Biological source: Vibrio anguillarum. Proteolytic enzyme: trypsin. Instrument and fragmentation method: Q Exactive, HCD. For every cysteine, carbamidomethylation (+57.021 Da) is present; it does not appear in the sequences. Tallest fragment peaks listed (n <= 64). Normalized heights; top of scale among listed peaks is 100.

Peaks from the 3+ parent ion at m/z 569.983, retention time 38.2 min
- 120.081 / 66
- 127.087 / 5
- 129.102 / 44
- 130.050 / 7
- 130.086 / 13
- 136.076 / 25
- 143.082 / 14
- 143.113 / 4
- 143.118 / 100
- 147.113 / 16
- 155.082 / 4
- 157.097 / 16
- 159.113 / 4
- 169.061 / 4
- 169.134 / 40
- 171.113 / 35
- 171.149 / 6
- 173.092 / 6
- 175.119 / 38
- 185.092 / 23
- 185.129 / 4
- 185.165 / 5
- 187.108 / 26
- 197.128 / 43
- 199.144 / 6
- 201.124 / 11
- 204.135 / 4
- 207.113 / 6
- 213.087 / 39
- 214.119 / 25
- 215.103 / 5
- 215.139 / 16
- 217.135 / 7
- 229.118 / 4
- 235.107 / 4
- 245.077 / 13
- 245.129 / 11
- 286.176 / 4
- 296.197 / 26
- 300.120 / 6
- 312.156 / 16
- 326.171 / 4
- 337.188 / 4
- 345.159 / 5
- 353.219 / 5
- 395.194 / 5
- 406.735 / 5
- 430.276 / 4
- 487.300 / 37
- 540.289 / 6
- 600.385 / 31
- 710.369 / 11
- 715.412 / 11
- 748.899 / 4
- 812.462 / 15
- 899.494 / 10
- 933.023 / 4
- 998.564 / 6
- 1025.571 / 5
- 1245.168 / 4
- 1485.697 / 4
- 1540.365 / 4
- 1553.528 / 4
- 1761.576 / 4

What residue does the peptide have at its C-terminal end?
Arginine, written R.

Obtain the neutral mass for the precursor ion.
1706.927 Da, i.e. (m/z − 1.00728) × 3.

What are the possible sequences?
GLEDPVVVSPDLGGVVR - near certain, 99%

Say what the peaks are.
a(2) at 143.118, b(2) at 171.113, y(1) at 175.119, int GGV at 214.119, int VVS at 286.176, int PVV at 296.197, int SPD at 300.120, int DPV at 312.156, int PDL at 326.171, y(8)^2 at 406.735, y(4) at 430.276, y(5) at 487.300, y(6) at 600.385, b(7) at 710.369, y(7) at 715.412, y(8) at 812.462, y(9) at 899.494, y(10) at 998.564

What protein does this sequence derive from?
Ribose-phosphate pyrophosphokinase (prs, A0A191W5I5), residues 160 to 176.

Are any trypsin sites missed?
It has none.

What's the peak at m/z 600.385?
The identity of the m/z 600.385 peak is y(6): the last 6 residues (LGGVVR), charge 1+.